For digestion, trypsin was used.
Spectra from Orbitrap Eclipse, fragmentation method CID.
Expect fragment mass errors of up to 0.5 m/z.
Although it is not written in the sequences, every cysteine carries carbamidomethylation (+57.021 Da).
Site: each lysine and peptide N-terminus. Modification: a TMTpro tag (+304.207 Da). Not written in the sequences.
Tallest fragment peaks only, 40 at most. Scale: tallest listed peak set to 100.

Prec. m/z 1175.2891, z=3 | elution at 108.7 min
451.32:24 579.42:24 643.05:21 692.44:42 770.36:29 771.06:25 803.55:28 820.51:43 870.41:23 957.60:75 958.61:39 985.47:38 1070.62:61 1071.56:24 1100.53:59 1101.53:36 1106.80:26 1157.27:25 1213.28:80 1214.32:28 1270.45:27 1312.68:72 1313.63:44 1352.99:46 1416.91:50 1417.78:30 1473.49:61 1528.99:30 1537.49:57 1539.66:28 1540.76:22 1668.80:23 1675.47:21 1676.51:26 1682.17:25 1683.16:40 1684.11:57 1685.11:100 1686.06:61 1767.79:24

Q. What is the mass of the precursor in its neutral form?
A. The neutral mass is 3522.845 Da, from (m/z − 1.00728) × 3.

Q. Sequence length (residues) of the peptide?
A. Length: 24 residues.

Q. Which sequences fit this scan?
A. YCLEDDLVNLEVLDEDTIIHQLQK [0.99]

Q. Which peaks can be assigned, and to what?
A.
451.32,y1
579.42,y2
643.05,y8(2+)
692.44,y3
770.36,b10(2+)
771.06,y17(3+)
803.55,y4-NH3
820.51,y4
870.41,b4
957.60,y5
958.61,y5 13C
985.47,b5
1070.62,y6
1071.56,y6 13C
1100.53,b6
1101.53,b6 13C
1106.80,y16(2+)
1270.45,y19(2+)
1312.68,b8
1313.63,b8 13C
1352.99,b20(2+)
1416.91,b21(2+)
1473.49,b22(2+)
1528.99,y23(2+) or y10
1537.49,b23(2+)
1539.66,b10
1540.76,b10 13C
1668.80,b11
1767.79,b12

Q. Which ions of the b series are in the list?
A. b4, b5, b6, b8, b10, b11, b12, b20, b21, b22 and b23.